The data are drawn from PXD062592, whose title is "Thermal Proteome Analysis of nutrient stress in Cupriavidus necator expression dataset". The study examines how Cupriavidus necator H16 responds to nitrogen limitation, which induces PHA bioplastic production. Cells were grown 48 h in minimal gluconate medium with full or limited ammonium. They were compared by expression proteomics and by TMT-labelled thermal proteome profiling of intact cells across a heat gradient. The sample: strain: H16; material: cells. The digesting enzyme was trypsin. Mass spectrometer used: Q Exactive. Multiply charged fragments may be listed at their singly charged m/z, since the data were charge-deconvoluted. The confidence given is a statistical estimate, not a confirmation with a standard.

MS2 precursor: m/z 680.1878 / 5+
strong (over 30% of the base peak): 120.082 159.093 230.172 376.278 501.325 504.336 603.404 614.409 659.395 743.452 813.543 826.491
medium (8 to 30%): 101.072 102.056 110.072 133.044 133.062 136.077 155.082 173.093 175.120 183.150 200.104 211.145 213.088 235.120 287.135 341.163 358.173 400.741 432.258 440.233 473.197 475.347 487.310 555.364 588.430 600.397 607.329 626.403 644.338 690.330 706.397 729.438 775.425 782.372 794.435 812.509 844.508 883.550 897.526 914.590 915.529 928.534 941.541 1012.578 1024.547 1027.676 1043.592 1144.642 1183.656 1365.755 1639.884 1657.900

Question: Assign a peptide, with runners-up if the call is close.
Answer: [TMT6plex]-VTALETAQTGVTANAIC[Carbamidomethyl]PGWVLTPLVQK[TMT6plex]
Assignment confidence: very strong

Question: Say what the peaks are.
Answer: 101.072 is imm. Q | 102.056 is imm. E | 133.044 is imm. C(cam) | 155.082 is internal PG | 159.093 is imm. W | 173.093 is internal TA | 183.150 is internal PL-CO | 200.104 is internal AQ | 211.145 is internal PL | 230.172 is whole tag | 287.135 is internal QTG | 341.163 is internal PGW | 358.173 is internal AQTG | 376.278 is y(1)+ | 440.233 is internal PGWV | 487.310 is y(2)-NH3+ | 501.325 is b(3)+ | 504.336 is y(2)+ | 555.364 is y(8)-NH3++ | 603.404 is y(3)+ | 614.409 is b(4)+ | 743.452 is b(5)+ | 813.543 is y(5)+ | 826.491 is b(6)-H2O+ | 844.508 is b(6)+ | 897.526 is b(7)-H2O+ | 914.590 is y(6)+ | 915.529 is b(7)+ | 1027.676 is y(7)+ | 1043.592 is b(8)+ | 1144.642 is b(9)+ | 1183.656 is b(10)-H2O+ | 1639.884 is b(15)-H2O+ | 1657.900 is b(15)+

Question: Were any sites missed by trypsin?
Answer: No missed sites.

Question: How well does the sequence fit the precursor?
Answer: By calculation the m/z is 680.1851, which means an error of +3.9 ppm.

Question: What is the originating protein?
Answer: D-beta-hydroxybutyrate dehydrogenase (hbdH1, Q9X6U2), residues 166 to 193.

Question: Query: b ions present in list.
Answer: b3, b4, b5, b6, b7, b8, b9 and b15.